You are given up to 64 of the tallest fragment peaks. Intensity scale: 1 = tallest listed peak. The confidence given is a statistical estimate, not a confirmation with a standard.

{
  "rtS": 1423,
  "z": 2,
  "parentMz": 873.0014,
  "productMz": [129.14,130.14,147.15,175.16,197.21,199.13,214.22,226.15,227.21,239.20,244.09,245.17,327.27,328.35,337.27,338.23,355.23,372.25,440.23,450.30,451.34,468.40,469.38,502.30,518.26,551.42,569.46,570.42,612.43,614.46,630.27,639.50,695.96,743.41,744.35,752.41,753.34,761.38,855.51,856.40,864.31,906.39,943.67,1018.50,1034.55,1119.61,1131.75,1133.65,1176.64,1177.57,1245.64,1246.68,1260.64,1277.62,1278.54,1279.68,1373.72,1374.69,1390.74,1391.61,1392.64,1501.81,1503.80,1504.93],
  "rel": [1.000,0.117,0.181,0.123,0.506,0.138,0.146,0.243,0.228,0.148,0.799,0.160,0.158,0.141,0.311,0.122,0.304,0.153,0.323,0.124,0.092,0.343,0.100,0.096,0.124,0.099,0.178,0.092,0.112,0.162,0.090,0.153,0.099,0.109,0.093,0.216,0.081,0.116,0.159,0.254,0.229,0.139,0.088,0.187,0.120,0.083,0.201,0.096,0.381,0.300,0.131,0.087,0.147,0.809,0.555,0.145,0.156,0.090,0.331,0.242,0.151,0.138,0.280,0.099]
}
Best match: KLLITGTEQFNQKPK
Reliability: 0.99
Formula: C79H133N21O23
Calculated mass: 1743.9883 Da
Precursor error: -0.0 ppm
Bond coverage: 13 of 14
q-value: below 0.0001
Protein: Golgi-specific brefeldin A-resistance guanine nucleotide exchange factor 1 (GBF1, Q92538)
Protein positions: 702-716
Organism: Homo sapiens
Precursor neutral mass: 1743.988 Da
Fragment assignments: [(129.14, "y1-H2O"), (147.15, "y1"), (214.22, "a2"), (226.15, "y2-H2O"), (244.09, "y2"), (327.27, "a3"), (337.27, "b3-H2O"), (355.23, "b3"), (372.25, "y3"), (450.30, "b4-H2O"), (468.40, "b4"), (469.38, "b4 M+1"), (551.42, "b5-H2O"), (569.46, "b5"), (614.46, "y5"), (639.50, "y11^2+"), (695.96, "y12^2+"), (743.41, "y6-H2O"), (752.41, "y13^2+"), (761.38, "y6"), (856.40, "b8"), (864.31, "precursor-H2O^2+"), (1018.50, "y8"), (1119.61, "y9"), (1131.75, "b10"), (1176.64, "y10"), (1177.57, "y10 M+1"), (1245.64, "b11"), (1246.68, "b11 M+1"), (1260.64, "y11-NH3"), (1277.62, "y11"), (1278.54, "y11 M+1"), (1373.72, "b12"), (1374.69, "b12 M+1"), (1390.74, "y12"), (1391.61, "y12 M+1"), (1501.81, "b13"), (1503.80, "y13"), (1504.93, "y13 M+1")]

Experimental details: Biological source: Homo sapiens. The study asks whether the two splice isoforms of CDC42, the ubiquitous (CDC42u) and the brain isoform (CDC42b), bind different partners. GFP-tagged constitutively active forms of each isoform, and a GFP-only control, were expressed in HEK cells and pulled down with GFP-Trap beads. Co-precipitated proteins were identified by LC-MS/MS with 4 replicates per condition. Experimental condition: strain: HEK; material: cell lysate; extract: GFP-Trap immunoprecipitation, on-bead trypsin/LysC digest; time: 2 days after transfection. The proteins had been digested by trypsin. Fragmentation by HCD; spectra measured on Orbitrap Fusion. Fragment m/z values are accurate only to about 0.5.